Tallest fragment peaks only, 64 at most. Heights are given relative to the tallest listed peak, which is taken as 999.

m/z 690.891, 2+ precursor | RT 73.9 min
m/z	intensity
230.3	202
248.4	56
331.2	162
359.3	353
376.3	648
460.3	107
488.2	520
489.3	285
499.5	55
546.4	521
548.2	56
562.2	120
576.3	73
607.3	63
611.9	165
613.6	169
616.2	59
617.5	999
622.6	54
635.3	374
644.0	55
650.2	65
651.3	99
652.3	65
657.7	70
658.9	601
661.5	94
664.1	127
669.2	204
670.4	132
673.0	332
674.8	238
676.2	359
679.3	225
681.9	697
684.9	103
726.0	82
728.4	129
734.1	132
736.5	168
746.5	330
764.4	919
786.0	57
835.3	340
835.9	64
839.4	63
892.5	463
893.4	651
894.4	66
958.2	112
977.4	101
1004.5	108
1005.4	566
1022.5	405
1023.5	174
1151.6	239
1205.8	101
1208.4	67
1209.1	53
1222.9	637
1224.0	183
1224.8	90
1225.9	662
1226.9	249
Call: [TMT6plex]-EEFEAGIK[TMT6plex]
Reliability: near certain
Theoretical neutral mass: 1379.7702 Da
Residues the ladder does not order: none
Marked peaks: a1 331.2, b1 359.3, y1 376.3, a2 460.3, b2 488.2, y3 546.4, a3 607.3, y4 617.5, b3 635.3, prec-H2O++ 681.9, y5-H2O 728.4, y5 746.5, b4 764.4, b5 835.3, b6 892.5, y6 893.4, y6 M+1 894.4, a7 977.4, y7-H2O 1004.5, b7 1005.4, y7 1022.5, y7 M+1 1023.5

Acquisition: Digestion enzyme: trypsin. Fragment spectra were generated by CID and measured on Orbitrap Fusion Lumos. Fragment m/z values are accurate only to about 0.5.